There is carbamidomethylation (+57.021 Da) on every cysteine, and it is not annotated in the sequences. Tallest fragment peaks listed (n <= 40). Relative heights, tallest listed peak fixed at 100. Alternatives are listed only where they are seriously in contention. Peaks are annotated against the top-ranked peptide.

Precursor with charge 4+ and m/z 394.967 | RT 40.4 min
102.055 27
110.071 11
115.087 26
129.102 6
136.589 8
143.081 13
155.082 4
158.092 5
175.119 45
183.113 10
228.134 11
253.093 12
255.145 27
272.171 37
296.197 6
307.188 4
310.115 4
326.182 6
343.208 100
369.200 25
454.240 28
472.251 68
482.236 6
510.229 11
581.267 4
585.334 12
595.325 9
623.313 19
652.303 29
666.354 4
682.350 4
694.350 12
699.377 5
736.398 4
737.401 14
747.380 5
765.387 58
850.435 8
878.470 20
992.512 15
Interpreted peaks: y3 = 343.208, y4 = 472.251, b8 = 765.387, y1 = 175.119, y2 = 272.171, b7 = 652.303, y4-H2O = 454.240, E immonium = 102.055, y2-NH3 = 255.145, a2 = 115.087, b9 = 878.470, b10 = 992.512, b2 = 143.081, y5 = 585.334, internal HD = 253.093, H immonium = 110.071, internal LN = 228.134, y2²⁺ = 136.589, y3-NH3 = 326.182, b8-H2O = 747.380, y6 = 699.377, y1-NH3 = 158.092, internal HDG = 310.115, y6-NH3 = 682.350
Possible peptides:
1. AALSHDGILNLEAPR	confident
Modifications: none; Molecular formula: C68H113N21O22; Explained intensity: 80%; Cleavages seen: 9 of 14; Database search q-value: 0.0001; Protein: Heat shock protein beta-2 (HSPB2, Q16082); Protein's organism: Homo sapiens; Residues whose order the peaks leave open: L3-G7

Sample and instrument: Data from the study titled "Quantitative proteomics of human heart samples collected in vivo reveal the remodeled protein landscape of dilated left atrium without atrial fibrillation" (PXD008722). The sample was obtained from Homo sapiens. Sample details: material: right atrium biopsy; clinical group: mitral valve regurgitation; fraction: 4. The digesting enzyme was trypsin. How were the spectra acquired? On Q Exactive, using HCD.